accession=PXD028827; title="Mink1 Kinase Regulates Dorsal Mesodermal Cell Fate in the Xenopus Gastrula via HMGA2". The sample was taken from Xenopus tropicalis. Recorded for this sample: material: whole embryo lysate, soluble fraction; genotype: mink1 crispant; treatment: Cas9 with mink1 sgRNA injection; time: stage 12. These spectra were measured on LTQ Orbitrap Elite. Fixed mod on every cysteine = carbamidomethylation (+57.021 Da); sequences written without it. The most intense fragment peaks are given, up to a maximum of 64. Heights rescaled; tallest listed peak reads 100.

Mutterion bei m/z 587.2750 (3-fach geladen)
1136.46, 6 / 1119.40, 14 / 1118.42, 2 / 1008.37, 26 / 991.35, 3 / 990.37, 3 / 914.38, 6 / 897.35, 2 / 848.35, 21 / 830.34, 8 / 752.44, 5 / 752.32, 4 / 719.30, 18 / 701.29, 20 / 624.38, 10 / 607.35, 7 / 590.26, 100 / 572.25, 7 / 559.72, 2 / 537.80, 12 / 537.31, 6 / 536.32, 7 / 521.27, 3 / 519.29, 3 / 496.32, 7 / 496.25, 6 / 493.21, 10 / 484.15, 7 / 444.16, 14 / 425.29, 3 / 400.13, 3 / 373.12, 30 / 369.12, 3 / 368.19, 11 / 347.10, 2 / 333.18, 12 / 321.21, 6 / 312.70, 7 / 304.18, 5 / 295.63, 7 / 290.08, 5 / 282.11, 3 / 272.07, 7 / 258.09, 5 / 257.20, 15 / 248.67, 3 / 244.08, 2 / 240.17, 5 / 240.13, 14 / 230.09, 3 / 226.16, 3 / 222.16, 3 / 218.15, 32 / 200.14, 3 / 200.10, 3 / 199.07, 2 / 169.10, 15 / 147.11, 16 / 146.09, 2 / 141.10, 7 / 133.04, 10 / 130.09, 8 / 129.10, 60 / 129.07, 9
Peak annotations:
147.11,y1
218.15,y2
333.18,y3
493.21,y4
590.26,y5
295.63,y5²⁺
719.30,y6
848.35,y7
1008.37,y8
752.32,y13²⁺
257.20,b2
129.10,b2²⁺
425.29,b4
496.32,b5
248.67,b5²⁺
624.38,b6
312.70,b6²⁺
752.44,b7
521.27,b9²⁺
130.09,y1-NH3
200.14,y2-H2O
572.25,y5-H2O
701.29,y6-H2O
830.34,y7-H2O
990.37,y8-H2O
991.35,y8-NH3
1118.42,y9-H2O
1119.40,y9-NH3
559.72,y9-H2O²⁺
240.17,b2-NH3
607.35,b6-NH3
304.18,b6-NH3²⁺
141.10,int. PA-CO
169.10,int. PA
200.10,int. AQ
226.16,int. KP
230.09,int. PC-CO
240.13,int. PAA
258.09,int. PC
272.07,int. CE-H2O
290.08,int. CE
347.10,int. CDA
368.19,int. PAAQ
373.12,int. PCD
444.16,int. PCDA
496.25,int. PAAQQ
133.04,immonium C(cam)
Potential peptides: {"KKPAAQQCEEPCDAK": "99%"}
Molecular formula: C71H118N22O26S2
Intensity explained: 87%
Backbone bonds with an ion: 12 of 14
Observed mass: 1758.803 Da
Residues the ladder does not order: P3-A4